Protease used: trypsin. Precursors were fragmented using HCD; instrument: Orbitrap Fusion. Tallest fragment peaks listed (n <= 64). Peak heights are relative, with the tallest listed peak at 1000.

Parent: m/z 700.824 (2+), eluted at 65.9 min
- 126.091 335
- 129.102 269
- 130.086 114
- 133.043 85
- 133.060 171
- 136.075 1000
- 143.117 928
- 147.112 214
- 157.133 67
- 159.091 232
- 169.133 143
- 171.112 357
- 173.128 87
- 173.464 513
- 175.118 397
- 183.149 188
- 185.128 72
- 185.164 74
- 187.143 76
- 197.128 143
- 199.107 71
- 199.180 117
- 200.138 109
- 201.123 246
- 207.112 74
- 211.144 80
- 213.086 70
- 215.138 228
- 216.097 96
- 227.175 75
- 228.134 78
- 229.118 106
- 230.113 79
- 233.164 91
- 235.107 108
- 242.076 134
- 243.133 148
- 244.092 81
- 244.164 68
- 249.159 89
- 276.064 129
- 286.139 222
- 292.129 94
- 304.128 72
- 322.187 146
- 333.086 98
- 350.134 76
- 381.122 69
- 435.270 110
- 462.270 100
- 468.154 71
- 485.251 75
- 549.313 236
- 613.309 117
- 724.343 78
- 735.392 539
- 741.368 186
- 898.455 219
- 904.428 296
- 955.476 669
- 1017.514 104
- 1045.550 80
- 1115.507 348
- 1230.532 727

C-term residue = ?
R (arginine).

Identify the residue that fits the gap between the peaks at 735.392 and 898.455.
The residue matching the gap of 163.063 is tyrosine (Y), residue mass 163.063.

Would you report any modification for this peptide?
Yes (carbamidomethylation on C4).

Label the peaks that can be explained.
133.043 = imm(C(cam)); 136.075 = imm(Y); 143.117 = a2; 159.091 = imm(W); 171.112 = b2; 175.118 = y1; 200.138 = int(NL-CO); 228.134 = int(NL); 276.064 = int(DC(+57.02)); 286.139 = b3; 322.187 = y2; 333.086 = int(DC(+57.02)G); 381.122 = int(C(+57.02)GY); 435.270 = y3; 549.313 = y4; 735.392 = y5; 898.455 = y6; 955.476 = y7; 1115.507 = y8; 1230.532 = y9

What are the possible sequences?
AVDC(+57.02)GYWNLFR
Assignment confidence: near certain, 99%